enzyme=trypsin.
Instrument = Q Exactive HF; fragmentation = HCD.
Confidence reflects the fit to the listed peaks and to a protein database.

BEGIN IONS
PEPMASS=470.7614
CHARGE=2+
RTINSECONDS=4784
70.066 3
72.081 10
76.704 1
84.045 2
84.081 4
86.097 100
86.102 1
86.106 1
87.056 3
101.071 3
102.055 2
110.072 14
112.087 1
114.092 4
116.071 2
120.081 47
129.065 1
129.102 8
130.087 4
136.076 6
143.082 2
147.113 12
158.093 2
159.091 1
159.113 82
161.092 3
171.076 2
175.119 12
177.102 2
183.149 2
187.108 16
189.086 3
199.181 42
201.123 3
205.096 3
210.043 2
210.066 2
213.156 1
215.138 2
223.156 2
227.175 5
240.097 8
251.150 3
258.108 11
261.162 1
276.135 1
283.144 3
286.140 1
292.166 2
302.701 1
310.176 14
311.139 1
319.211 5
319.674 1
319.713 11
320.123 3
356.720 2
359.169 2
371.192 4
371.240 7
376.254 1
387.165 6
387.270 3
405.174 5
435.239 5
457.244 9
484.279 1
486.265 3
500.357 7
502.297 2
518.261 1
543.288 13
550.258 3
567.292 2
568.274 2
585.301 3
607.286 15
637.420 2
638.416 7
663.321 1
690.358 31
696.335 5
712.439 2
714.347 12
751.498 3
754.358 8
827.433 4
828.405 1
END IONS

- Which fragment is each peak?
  {"y1": 147.113, "y2": 310.176, "y3": 457.244, "y4": 585.301, "y5": 714.347, "y6": 827.433, "b2": 227.175, "b4": 484.279, "y1-H2O": 129.102, "y1-NH3": 130.087, "y2-H2O": 292.166, "y4-H2O": 567.292, "y4-NH3": 568.274, "y5-H2O": 696.335, "a2": 199.181, "internal EQ-H2O": 240.097, "internal EQ": 258.108, "internal QF": 276.135, "internal FY-CO": 283.144, "internal FY": 311.139, "internal IEQ": 371.192, "internal EQF-H2O": 387.165, "internal EQF": 405.174, "internal IEQF": 518.261, "imm. E-H2O": 84.045, "imm. K-NH3": 84.081, "imm. L/I": 86.097, "imm. Q": 101.071, "imm. E": 102.055, "imm. F": 120.081, "imm. Y": 136.076}

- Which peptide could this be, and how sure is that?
  LIEQFYK (99%)